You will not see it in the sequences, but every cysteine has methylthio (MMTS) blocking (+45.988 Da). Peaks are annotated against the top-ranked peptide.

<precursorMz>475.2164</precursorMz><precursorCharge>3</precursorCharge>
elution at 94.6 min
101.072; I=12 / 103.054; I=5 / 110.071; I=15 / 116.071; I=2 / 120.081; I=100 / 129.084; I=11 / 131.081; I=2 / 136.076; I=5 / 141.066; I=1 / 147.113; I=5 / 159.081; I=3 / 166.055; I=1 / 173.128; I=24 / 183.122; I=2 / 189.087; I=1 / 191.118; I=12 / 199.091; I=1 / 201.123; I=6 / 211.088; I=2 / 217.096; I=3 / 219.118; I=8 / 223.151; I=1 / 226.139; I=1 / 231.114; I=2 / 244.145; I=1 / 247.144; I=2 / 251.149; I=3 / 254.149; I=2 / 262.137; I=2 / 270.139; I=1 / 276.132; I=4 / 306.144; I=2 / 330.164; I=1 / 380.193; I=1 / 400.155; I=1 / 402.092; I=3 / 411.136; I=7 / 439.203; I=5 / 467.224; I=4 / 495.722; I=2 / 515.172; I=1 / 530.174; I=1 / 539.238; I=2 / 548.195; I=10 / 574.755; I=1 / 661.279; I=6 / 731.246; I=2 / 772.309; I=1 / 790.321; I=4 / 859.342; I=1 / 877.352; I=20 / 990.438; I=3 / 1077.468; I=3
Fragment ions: 147.113 (y1); 262.137 (y2); 411.136 (y3); 548.195 (y4); 661.279 (y5); 790.321 (y6); 877.352 (y7); 990.438 (y8); 495.722 (y8++); 1077.468 (y9); 539.238 (y9++); 574.755 (y10++); 276.132 (b3); 772.309 (y6-H2O); 859.342 (y7-H2O); 101.072 (a2); 173.128 (int(SL-CO)); 201.123 (int(SL)); 251.149 (int(LH)); 306.144 (int(FAS)); 330.164 (int(LSE)); 380.193 (int(ELH)); 402.092 (int(HCD)); 467.224 (int(SELH)); 515.172 (int(LHCD)); 110.071 (immonium H); 120.081 (immonium F)
Rank 1: GAFASLSELHCDK [confident, 99%]
PTMs: only the fixed ones; Precursor error: +0.1 ppm; Intensity explained: 75%; Bond coverage: 10 of 12; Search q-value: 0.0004; Protein match: Hemoglobin fetal subunit beta (P02081); Stretches of unproven order: G1-F3

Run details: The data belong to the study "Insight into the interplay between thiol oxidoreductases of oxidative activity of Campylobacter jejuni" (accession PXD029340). The biological source of the sample is Campylobacter jejuni subsp. jejuni 81116. Conditions of this sample: strain: 81116; genome: CP000814; material: cells; extract: periplasmic proteins (osmotic shock, TCA precipitation); medium: BHI with 5% fetal bovine serum; time: 16-18 h; setting: microaerobic, 37 °C. The digestion used trypsin. The instrument used was Q Exactive.